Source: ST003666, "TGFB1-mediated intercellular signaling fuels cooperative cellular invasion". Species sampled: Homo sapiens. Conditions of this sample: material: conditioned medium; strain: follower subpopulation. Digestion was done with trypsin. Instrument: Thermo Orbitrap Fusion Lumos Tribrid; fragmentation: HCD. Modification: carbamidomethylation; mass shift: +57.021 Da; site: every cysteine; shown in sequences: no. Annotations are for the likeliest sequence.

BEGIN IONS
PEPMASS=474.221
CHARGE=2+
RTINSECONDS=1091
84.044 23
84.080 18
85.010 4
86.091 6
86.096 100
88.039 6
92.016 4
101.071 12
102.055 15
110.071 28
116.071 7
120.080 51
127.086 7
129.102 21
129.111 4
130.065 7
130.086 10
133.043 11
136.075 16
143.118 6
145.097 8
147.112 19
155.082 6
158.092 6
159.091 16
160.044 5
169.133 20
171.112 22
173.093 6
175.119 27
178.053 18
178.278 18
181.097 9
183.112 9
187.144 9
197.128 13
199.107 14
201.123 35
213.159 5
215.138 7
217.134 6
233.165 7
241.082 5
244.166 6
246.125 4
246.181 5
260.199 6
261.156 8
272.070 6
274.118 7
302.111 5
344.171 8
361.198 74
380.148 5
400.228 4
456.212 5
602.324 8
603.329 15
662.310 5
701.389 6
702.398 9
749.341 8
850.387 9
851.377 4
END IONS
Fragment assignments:
- 175.119: y1 +R
- 361.198: y2 +W
- 662.310: y4 +WD
- 749.341: y5 +S
- 850.387: y6 +T
- 199.107: b2 +PT
- 158.092: y1-NH3
- 344.171: y2-NH3
- 181.097: b2-H2O
- 171.112: a2
- 88.039: D immonium
- 159.091: W immonium
Matches:
1) PTSWDWR: 98%
Mods: none | Calculated monoisotopic mass: 946.4297 Da | Organism: Homo sapiens